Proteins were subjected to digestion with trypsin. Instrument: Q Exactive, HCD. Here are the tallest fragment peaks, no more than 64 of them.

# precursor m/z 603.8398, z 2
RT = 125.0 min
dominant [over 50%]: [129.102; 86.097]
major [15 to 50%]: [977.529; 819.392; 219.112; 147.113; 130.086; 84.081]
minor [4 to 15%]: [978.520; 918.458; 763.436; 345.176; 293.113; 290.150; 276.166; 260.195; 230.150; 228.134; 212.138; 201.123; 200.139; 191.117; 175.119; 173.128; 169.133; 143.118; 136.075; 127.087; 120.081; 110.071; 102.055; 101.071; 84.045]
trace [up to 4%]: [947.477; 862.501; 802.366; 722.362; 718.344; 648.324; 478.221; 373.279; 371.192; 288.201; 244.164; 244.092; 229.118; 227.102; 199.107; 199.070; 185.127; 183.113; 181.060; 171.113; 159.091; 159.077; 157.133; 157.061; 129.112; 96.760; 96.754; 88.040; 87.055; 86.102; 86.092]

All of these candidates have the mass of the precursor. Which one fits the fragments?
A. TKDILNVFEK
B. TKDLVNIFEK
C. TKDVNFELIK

TKDVNFELIK (C).

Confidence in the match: 99%
Fragment ions:
147.11 → y_1
260.20 → y_2
373.28 → y_3
763.44 → y_6
862.50 → y_7
977.53 → y_8
230.15 → b_2
345.18 → b_3
947.48 → b_8
129.10 → y_1-18
130.09 → y_1-17
212.14 → b_2-18
84.05 → E-18 immonium
84.08 → K-17 immonium
86.10 → L/I immonium
87.06 → N immonium
88.04 → D immonium
102.06 → E immonium
120.08 → F immonium